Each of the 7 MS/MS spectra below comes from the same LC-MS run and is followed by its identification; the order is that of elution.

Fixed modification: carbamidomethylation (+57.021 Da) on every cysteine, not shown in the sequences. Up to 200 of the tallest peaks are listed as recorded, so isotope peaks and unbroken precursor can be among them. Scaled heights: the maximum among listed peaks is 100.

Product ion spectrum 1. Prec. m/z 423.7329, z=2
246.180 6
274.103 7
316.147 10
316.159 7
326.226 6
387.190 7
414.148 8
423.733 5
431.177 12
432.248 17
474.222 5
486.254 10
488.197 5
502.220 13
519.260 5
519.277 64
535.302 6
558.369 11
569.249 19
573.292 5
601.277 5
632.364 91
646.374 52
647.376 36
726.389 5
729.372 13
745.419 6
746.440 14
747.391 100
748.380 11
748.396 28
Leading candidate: VDISDAVK
Probability correct: 99%
Elemental formula: C36H63N9O14
Bond coverage: 5 of 7
Explained peaks: 246.180 [y2] | 274.103 [internal SDA] | 387.190 [internal ISDA] | 423.733 [parent^2] | 431.177 [internal DISD] | 432.248 [y4] | 519.277 [y5] | 573.292 [a6] | 601.277 [b6] | 632.364 [y6] | 729.372 [y7-H2O] | 747.391 [y7] | 748.396 [y7 isotope]

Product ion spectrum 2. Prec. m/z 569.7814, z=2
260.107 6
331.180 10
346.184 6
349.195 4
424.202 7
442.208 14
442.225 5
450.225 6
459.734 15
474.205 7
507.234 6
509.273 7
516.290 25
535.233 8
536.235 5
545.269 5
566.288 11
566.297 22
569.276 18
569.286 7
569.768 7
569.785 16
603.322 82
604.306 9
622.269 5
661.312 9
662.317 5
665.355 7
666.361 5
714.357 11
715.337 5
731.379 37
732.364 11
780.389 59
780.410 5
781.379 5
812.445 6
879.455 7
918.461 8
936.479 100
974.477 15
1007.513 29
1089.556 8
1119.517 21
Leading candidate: MAGVDVGSFQK
Probability correct: 99%
Elemental formula: C49H79N13O16S
Bond coverage: 7 of 10
Protein match: Internal (Core) protein (A0A6M4B765)
Residues: 167-177
Explained peaks: 260.107 [b3] | 459.734 [y9-H2O^2] | 474.205 [b5] | 509.273 [y4] | 566.297 [y5] | 569.785 [parent^2] | 665.355 [y6] | 666.361 [y6 isotope] | 780.389 [y7] | 879.455 [y8] | 918.461 [y9-H2O] | 936.479 [y9] | 1007.513 [y10]

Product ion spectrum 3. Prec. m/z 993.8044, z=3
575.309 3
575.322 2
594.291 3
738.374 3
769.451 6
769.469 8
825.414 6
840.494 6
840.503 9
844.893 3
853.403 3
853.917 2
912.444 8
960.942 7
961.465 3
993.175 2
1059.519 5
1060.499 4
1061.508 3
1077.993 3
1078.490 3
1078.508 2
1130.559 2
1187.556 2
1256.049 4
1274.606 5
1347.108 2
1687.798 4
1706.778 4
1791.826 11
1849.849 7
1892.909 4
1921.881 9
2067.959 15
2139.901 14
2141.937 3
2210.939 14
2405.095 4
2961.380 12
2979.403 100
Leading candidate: KVELWIAPSSCTDSMSGAFSSYSAELR
Probability correct: 90%
Elemental formula: C129H199N33O44S2
Bond coverage: 10 of 26
Explained peaks: 575.309 [y5] | 594.291 [y11^2] | 738.374 [y6] | 769.469 [b6] | 825.414 [y7] | 840.494 [b7] | 844.893 [b15-NH3^2] | 853.403 [b15^2] | 912.444 [y8] | 960.942 [b18^2] | 1059.519 [y9] | 1077.993 [b20^2] | 1078.490 [b20^2 isotope] | 1130.559 [y10] | 1187.556 [y11] | 1274.606 [y12] | 1687.798 [b15-H2O] | 1849.849 [b17] | 2067.959 [b19] | 2139.901 [y20] | 2210.939 [y21] | 2405.095 [b22] | 2979.403 [parent]

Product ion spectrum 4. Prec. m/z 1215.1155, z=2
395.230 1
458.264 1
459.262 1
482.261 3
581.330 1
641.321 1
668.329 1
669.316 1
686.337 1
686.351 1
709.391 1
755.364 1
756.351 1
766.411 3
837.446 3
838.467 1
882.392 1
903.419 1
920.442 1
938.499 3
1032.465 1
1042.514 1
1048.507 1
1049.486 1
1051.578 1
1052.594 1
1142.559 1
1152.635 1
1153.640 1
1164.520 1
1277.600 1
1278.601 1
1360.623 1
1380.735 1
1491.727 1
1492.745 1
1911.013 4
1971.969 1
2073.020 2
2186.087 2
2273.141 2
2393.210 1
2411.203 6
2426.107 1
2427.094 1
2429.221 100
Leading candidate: GVSLTNNSFEDLTLTAGQVSFTK
Probability correct: 90%
Elemental formula: C106H169N27O38
Bond coverage: 17 of 22
Explained peaks: 395.230 [y3] | 458.264 [b5] | 482.261 [y4] | 581.330 [y5] | 669.316 [b7-NH3] | 686.351 [b7] | 709.391 [y6] | 755.364 [b8-H2O] | 756.351 [b8-NH3] | 766.411 [y7] | 837.446 [y8] | 903.419 [b9-NH3] | 920.442 [b9] | 938.499 [y9] | 1032.465 [b10-NH3] | 1049.486 [b10] | 1051.578 [y10] | 1152.635 [y11] | 1153.640 [y11 isotope] | 1164.520 [b11] | 1277.600 [b12] | 1278.601 [b12 isotope] | 1380.735 [y13] | 1491.727 [b14] | 1971.969 [y18] | 2073.020 [y19] | 2186.087 [y20] | 2273.141 [y21] | 2429.221 [parent]

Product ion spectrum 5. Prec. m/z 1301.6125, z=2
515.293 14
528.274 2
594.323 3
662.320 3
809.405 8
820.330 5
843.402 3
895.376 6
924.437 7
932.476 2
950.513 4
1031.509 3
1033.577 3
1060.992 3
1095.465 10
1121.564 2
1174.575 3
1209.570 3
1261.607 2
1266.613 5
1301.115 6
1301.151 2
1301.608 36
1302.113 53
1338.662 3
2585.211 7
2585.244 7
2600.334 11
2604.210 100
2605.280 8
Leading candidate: VSLFFNDSDQLAGLNGDFM(+15.99)PGVSR
Probability correct: 90%
Elemental formula: C114H172N30O38S
Bond coverage: 6 of 23
Explained peaks: 515.293 [y5] | 594.323 [b5] | 662.320 [y6] | 809.405 [y7] | 924.437 [y8] | 1266.613 [b11]

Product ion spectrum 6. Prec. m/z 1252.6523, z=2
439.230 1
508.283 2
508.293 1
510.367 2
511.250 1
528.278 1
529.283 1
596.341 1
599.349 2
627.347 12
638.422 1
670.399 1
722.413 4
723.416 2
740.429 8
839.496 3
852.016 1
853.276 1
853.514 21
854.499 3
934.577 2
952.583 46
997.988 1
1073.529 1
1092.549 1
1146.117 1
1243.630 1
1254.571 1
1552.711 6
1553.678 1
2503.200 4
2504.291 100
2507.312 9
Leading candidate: SGAQLAVLLVPTTGDDSIEEYAVR
Probability correct: 90%
Elemental formula: C109H178N28O39
Bond coverage: 6 of 23
Explained peaks: 439.230 [b5-H2O] | 508.283 [y4] | 511.250 [b6-NH3] | 528.278 [b6] | 529.283 [b6 isotope] | 599.349 [a7] | 627.347 [b7] | 722.413 [b8-H2O] | 723.416 [b8-H2O isotope] | 740.429 [b8] | 853.514 [b9] | 934.577 [b10-H2O] | 952.583 [b10] | 1552.711 [y14] | 2504.291 [parent]

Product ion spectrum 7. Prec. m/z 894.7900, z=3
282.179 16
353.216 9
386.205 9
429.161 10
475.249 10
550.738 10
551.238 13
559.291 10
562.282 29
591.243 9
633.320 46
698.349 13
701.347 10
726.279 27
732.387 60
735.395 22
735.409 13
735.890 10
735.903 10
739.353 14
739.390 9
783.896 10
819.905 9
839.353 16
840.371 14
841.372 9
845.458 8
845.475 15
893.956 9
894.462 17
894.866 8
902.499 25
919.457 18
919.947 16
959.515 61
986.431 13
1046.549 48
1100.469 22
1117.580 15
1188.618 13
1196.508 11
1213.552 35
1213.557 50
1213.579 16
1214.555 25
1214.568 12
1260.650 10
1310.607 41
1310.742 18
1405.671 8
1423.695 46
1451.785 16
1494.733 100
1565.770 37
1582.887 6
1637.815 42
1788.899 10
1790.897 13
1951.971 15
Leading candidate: FTSDQM(+15.99)LFNLPLAAASGGLVASEQAK
Probability correct: 99%
Elemental formula: C118H188N30O39S
Bond coverage: 17 of 25
Explained peaks: 282.179 [internal PLA] | 353.216 [internal PLAA] | 475.249 [y4] | 559.291 [y12^2] | 562.282 [y5] | 633.320 [y6] | 726.279 [b6] | 732.387 [y7] | 735.395 [y16^2] | 735.903 [y16^2 isotope] | 839.353 [b7] | 845.475 [y8] | 902.499 [y9] | 959.515 [y10] | 986.431 [b8] | 1046.549 [y11] | 1100.469 [b9] | 1117.580 [y12] | 1188.618 [y13] | 1213.557 [b10] | 1214.555 [b10 isotope] | 1214.568 [b10 isotope] | 1310.607 [b11] | 1405.671 [b12-H2O] | 1423.695 [b12] | 1451.785 [y16-H2O] | 1494.733 [b13] | 1565.770 [b14] | 1582.887 [y17]

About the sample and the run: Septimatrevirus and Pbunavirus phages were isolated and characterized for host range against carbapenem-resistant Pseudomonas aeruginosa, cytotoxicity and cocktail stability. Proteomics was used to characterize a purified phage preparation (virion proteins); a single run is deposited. Digestion: trypsin. Instrument of acquisition: timsTOF HT.